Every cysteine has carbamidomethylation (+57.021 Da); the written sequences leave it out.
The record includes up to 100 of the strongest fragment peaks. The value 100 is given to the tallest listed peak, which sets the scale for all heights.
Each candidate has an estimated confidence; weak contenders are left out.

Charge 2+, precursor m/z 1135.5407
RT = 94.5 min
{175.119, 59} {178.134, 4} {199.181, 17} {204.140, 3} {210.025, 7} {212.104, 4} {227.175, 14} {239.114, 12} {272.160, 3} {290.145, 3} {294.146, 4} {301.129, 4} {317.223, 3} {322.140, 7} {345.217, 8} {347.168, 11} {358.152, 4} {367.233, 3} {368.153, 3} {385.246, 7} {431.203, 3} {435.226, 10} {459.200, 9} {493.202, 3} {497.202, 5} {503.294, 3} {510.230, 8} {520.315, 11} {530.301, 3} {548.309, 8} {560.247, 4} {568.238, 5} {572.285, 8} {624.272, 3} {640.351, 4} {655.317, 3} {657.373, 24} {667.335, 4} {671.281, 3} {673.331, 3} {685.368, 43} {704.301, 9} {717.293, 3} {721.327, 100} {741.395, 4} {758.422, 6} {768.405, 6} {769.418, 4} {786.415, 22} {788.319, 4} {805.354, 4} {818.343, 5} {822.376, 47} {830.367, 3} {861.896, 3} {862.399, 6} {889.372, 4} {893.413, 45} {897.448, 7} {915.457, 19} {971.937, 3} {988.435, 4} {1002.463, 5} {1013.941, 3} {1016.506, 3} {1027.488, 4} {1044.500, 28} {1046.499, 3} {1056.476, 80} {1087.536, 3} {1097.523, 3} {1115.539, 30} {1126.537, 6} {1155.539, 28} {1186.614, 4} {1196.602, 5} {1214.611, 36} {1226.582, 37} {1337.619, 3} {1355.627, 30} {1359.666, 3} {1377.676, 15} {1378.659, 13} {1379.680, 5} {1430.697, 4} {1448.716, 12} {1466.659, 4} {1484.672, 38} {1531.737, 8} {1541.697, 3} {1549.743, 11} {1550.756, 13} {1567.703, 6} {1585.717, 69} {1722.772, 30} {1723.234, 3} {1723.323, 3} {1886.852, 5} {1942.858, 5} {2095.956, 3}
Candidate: LLTGYHTEEAVYATPNYGDR
Assignment confidence: firm
Molecular formula: C101H148N26O34; Error: +0.8 ppm; Backbone bonds with an ion: 18 of 19; From protein: Uncharacterized protein (LtaPh_3522600, A0A640KTP1); Residues: 63-82; Organism: Leishmania tarentolae
Peak identities:
- y1, 175.119
- a2, 199.181
- internal-PN, 212.104
- b2, 227.175
- internal-HT, 239.114
- internal-LTG, 272.160
- y2, 290.145
- internal-YH, 301.129
- internal-TGY, 322.140
- y3, 347.168
- internal-GYH, 358.152
- b4-H2O, 367.233
- b4, 385.246
- internal-LTGY, 435.226
- internal-TGYH, 459.200
- y4-NH3, 493.202
- internal-HTEE, 497.202
- y4, 510.230
- a5, 520.315
- b5-H2O, 530.301
- b5, 548.309
- y5, 624.272
- a6, 657.373
- b6, 685.368
- y6-NH3, 704.301
- y6, 721.327
- a7, 758.422
- b7-H2O, 768.405
- b7, 786.415
- y7-NH3, 805.354
- y7, 822.376
- y15^2, 861.896
- y15^2 isotope, 862.399
- y8, 893.413
- b8-H2O, 897.448
- b8, 915.457
- y17^2, 971.937
- y18-NH3^2, 1013.941
- a9, 1016.506
- b9, 1044.500
- y9, 1056.476
- b10-H2O, 1097.523
- b10, 1115.539
- p-H2O^2, 1126.537
- y10, 1155.539
- a11, 1186.614
- b11-H2O, 1196.602
- b11, 1214.611
- y11, 1226.582
- y12-H2O, 1337.619
- y12, 1355.627
- b12-H2O, 1359.666
- b12, 1377.676
- b13-H2O, 1430.697
- b13, 1448.716
- y13-H2O, 1466.659
- y13, 1484.672
- b14-H2O, 1531.737
- b14, 1549.743
- b14 isotope, 1550.756
- y14-H2O, 1567.703
- y14, 1585.717
- y15, 1722.772
- y17, 1942.858
- b19, 2095.956

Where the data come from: The study covers Leishmania tarentolae and Trypanosoma cruzi cruzi. Enzyme used for proteolysis: trypsin. The instrument used was Q Exactive.